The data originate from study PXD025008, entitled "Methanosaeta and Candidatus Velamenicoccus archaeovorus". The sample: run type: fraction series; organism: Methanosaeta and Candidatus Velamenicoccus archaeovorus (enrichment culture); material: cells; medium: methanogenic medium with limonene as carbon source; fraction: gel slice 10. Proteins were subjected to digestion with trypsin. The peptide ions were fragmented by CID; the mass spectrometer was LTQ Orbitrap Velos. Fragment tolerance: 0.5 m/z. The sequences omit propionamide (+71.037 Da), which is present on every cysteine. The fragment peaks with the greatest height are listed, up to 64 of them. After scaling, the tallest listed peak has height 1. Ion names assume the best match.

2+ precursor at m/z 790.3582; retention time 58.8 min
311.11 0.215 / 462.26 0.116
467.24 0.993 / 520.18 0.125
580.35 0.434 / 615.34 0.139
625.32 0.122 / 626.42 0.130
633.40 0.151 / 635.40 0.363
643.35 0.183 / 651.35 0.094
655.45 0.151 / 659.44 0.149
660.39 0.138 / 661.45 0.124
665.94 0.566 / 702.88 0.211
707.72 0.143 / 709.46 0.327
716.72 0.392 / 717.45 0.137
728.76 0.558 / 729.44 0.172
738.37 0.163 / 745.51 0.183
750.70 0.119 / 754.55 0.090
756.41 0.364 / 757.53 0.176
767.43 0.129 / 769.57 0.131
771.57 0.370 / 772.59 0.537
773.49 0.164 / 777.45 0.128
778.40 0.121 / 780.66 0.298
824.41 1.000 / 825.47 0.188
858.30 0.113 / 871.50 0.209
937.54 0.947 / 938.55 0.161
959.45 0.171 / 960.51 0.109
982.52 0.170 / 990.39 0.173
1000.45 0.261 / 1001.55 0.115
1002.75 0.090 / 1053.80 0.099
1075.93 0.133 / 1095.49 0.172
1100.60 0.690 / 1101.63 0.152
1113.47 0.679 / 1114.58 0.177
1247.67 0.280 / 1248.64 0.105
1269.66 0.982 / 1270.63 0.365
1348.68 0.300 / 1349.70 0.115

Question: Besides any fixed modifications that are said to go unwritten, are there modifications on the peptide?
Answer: None to report.

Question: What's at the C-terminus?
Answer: Residue: glutamate (E).

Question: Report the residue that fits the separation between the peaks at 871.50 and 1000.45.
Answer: Observed difference: 128.95. Matching residue: glutamate (E). Residue mass: 129.04.

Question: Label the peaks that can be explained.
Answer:
mz,ion
824.41,y(6)
467.24,y(3)
1269.66,b(10)
937.54,y(7)
1100.60,y(8)
1113.47,b(9)
580.35,y(4)
1270.63,b(10) isotope
756.41,b(6)
635.40,b(10) 2+
709.46,y(5)
1348.68,y(10)
1247.67,y(9)
1000.45,b(8)
311.11,y(2)
871.50,b(7)
825.47,y(6) isotope
643.35,b(5)
1114.58,b(9) isotope
757.53,b(6) isotope
1095.49,b(9)-H2O
982.52,b(8)-H2O
738.37,b(6)-H2O
938.55,y(7) isotope
1101.63,y(8) isotope
615.34,a(5)
625.32,b(5)-H2O
462.26,b(4)-H2O
1001.55,b(8) isotope
1349.70,y(10) isotope
1248.64,y(9) isotope

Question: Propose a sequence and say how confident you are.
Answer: GCTFYLDEIRYE (prob. 99%)